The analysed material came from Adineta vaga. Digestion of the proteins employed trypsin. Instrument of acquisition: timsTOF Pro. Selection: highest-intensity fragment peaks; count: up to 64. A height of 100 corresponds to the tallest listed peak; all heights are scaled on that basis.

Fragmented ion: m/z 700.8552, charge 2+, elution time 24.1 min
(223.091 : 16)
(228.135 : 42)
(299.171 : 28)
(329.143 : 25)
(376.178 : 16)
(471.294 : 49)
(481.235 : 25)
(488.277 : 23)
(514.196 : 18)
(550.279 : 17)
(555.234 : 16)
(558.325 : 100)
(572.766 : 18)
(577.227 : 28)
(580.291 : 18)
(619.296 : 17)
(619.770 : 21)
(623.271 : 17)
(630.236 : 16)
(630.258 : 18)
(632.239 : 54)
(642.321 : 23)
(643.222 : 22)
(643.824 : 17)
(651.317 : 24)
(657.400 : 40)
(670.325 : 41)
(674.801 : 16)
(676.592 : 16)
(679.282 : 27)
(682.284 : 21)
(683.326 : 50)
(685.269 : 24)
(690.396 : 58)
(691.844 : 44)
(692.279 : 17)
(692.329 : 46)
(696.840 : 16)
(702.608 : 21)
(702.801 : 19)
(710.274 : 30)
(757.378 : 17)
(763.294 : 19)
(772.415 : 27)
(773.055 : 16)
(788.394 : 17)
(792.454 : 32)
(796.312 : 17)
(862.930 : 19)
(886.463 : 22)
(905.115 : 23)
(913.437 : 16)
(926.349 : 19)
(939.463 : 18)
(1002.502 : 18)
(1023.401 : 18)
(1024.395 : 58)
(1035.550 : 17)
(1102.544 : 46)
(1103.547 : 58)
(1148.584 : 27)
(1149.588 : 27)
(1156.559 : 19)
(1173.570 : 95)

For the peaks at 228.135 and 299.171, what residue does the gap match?
The interval measures 71.036 and matches alanine (A), residue mass 71.037.

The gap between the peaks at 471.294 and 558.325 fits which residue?
The spacing of 87.031 matches serine (S), whose residue mass is 87.032.

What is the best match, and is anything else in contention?
VQATDNDVSPINK (high, 99%)

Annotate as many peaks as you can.
m/z 558.325: y5
m/z 1173.570: y11
m/z 1103.547: y10 isotope
m/z 471.294: y4
m/z 1102.544: y10
m/z 692.329: parent-NH3++
m/z 691.844: parent-H2O++
m/z 228.135: b2
m/z 657.400: y6
m/z 299.171: b3
m/z 772.415: y7
m/z 329.143: int(NDV)
m/z 651.317: y12++
m/z 642.321: y12-H2O++
m/z 886.463: y8
m/z 1156.559: y11-NH3

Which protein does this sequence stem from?
Uncharacterized protein (EDS130_LOCUS14459, A0A814GC32, Adineta ricciae), residues 1867 to 1879; number of other genes with the same peptide: 2.